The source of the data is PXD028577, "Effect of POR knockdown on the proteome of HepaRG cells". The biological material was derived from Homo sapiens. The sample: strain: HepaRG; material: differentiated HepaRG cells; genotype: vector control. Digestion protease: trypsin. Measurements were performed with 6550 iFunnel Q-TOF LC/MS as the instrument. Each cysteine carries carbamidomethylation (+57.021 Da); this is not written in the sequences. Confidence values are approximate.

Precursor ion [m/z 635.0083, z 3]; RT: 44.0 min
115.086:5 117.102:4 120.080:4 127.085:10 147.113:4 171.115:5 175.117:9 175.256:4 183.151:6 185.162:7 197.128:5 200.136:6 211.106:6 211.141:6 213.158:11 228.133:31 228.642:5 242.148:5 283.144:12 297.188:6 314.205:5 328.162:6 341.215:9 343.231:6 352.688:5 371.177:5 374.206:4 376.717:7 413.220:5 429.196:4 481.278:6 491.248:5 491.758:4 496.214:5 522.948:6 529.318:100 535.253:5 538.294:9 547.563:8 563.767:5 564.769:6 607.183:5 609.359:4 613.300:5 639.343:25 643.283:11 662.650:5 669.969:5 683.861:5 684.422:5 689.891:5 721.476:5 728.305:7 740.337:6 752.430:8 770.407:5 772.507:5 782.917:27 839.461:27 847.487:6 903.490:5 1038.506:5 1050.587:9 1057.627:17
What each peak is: 639.34 y5, 283.14 a2, 643.28 b5, 538.29 y4, 1050.59 y10, 752.43 y6, 376.72 y6^2+, 740.34 b6, 481.28 y3, 1038.51 b10, 120.08 immonium F, 147.11 y1
Putative peptide: FYAFNPLAGGLLTGK[Carbamyl]YK (favoured, 70%); else FYAFNPLAGGLLTGKYK[Carbamyl] (outside chance, 20%)
Organism: Homo sapiens; Precursor neutral mass: 1902.003 Da